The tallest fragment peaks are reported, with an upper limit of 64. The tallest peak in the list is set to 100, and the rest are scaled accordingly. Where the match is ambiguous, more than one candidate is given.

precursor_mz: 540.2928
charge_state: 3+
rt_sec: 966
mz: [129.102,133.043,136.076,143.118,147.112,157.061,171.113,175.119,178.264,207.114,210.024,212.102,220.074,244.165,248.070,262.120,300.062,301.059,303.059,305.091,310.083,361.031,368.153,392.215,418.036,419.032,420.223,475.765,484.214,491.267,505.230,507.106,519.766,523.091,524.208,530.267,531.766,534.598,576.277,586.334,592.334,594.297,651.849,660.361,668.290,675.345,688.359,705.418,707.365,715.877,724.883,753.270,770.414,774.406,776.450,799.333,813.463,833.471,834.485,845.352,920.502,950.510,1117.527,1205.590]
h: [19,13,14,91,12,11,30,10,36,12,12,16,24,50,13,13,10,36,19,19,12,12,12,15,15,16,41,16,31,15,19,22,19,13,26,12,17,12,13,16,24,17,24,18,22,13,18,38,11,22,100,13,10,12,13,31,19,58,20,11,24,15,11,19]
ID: AVEQQLHGNRLEPK (prob. 0.99)
Elemental formula: C69H115N23O22 | Intensity explained: 32% | Bond coverage: 7 of 13 | Taxon: Mus musculus | Residues whose order the peaks leave open: Q4-L6, G8-E12
Interpreted peaks: {"y1-H2O": 129.10, "a2": 143.12, "y1": 147.11, "b2": 171.11, "y2": 244.17, "y8++": 475.77, "y11-NH3++": 651.85, "y11++": 660.36, "b12++": 688.36, "y12-H2O++": 715.88, "y12++": 724.88, "y13++": 774.41, "y7": 813.46, "y8": 950.51}
Probably mixed in: C[Carbamidomethyl]SGALTVSSAK (2+), giving b2 248.07, b3 305.09, y4 392.22, y6 592.33, y7 705.42, y8 776.45, y9 833.47, y10 920.50

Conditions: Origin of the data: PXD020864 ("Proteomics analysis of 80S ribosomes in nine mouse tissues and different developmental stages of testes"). Species sampled: Mus musculus. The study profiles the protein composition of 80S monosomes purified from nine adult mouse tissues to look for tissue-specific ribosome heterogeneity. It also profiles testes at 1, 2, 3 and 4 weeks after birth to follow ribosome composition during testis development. Conditions of this sample: material: liver; time: adult; extract: 80S ribosome (monosome) proteins. Digested with trypsin. Spectra from Orbitrap Fusion Lumos, fragmentation method HCD.